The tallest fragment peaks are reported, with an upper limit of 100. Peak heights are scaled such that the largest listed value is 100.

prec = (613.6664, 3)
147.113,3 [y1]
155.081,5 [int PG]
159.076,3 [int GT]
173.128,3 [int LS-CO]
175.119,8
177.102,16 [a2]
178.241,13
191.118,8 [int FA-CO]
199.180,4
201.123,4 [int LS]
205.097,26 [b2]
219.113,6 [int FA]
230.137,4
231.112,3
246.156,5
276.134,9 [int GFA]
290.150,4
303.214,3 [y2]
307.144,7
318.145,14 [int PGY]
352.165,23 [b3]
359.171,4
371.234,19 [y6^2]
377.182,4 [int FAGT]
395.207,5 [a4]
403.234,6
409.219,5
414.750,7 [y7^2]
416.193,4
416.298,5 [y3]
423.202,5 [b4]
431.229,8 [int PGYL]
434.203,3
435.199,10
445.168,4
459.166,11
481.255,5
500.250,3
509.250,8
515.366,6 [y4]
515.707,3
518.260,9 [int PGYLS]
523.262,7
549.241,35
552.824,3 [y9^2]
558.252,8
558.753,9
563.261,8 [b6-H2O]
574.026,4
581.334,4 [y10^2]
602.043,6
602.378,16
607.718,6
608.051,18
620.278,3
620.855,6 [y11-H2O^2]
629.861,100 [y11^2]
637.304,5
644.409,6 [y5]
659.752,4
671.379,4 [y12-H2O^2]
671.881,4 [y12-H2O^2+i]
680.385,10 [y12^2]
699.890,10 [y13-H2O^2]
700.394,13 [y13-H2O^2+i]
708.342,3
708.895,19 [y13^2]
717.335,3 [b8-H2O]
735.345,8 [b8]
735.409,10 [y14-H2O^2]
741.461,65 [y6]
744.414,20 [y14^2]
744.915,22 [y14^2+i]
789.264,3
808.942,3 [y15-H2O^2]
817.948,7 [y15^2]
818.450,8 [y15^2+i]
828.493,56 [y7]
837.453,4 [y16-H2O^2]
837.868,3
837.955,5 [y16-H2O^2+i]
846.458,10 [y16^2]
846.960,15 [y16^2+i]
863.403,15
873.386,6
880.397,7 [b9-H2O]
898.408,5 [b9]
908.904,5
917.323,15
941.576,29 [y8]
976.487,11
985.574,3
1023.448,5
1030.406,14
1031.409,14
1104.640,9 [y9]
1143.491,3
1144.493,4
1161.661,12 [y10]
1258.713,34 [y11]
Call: FGFAGTPGYLSPEVLRK (99%)
Mods: none | Molecular formula: C87H131N21O23 | Precursor mass error: +2.6 ppm

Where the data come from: Sample from Homo sapiens. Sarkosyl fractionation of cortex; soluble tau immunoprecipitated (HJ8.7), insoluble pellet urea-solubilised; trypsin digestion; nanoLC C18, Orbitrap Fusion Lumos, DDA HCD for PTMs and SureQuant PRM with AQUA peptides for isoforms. Experimental condition: material: post mortem brain cortex. Protease: trypsin. These are HCD spectra acquired on Orbitrap Fusion Lumos.